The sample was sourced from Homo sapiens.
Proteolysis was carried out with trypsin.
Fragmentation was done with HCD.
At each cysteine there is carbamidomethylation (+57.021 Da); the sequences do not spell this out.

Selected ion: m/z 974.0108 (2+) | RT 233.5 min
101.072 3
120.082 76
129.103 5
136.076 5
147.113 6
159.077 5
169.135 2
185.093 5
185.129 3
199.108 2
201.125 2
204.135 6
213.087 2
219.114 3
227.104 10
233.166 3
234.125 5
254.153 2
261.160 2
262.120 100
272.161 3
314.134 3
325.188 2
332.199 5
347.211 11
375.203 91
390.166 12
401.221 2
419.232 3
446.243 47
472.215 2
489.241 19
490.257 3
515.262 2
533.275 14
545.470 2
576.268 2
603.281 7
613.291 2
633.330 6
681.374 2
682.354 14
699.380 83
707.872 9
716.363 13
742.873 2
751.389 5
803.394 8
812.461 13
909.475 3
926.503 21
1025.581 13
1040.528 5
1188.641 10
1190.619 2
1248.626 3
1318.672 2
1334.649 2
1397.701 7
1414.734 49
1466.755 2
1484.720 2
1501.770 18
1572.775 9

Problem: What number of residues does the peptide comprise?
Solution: The peptide is 18 residues long.

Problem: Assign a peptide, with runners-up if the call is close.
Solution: (carb)-AFLASPEYVNLPINGNGK - 98%

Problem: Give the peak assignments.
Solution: [(120.082, "immonium F"), (129.103, "y1-H2O"), (136.076, "immonium Y"), (147.113, "y1"), (159.077, "int. AS"), (185.093, "int. SP"), (185.129, "int. LA"), (199.108, "int. PE-CO"), (204.135, "y2"), (227.104, "int. PE"), (233.166, "int. FL-CO"), (234.125, "a2"), (254.153, "int. LAS-H2O"), (261.160, "int. FL"), (262.120, "b2"), (272.161, "int. LAS"), (314.134, "int. SPE"), (325.188, "int. NLP"), (332.199, "int. FLA"), (347.211, "a3"), (375.203, "b3"), (390.166, "int. PEY"), (419.232, "int. FLAS"), (446.243, "b4"), (472.215, "y5-NH3"), (489.241, "y5"), (515.262, "b5-H2O"), (533.275, "b5"), (603.281, "int. PEYVN"), (682.354, "y7-NH3"), (699.380, "y7"), (707.872, "y13++"), (716.363, "int. PEYVNL"), (742.873, "y14-NH3++"), (751.389, "y14++"), (812.461, "y8"), (909.475, "y9-NH3"), (926.503, "y9"), (1025.581, "y10"), (1188.641, "y11"), (1248.626, "b11"), (1397.701, "y13-NH3"), (1414.734, "y13"), (1501.770, "y14")]

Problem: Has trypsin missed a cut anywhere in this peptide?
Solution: Count: 0.

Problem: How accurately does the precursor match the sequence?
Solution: Calculated m/z 974.0022 implies an error of +8.9 ppm.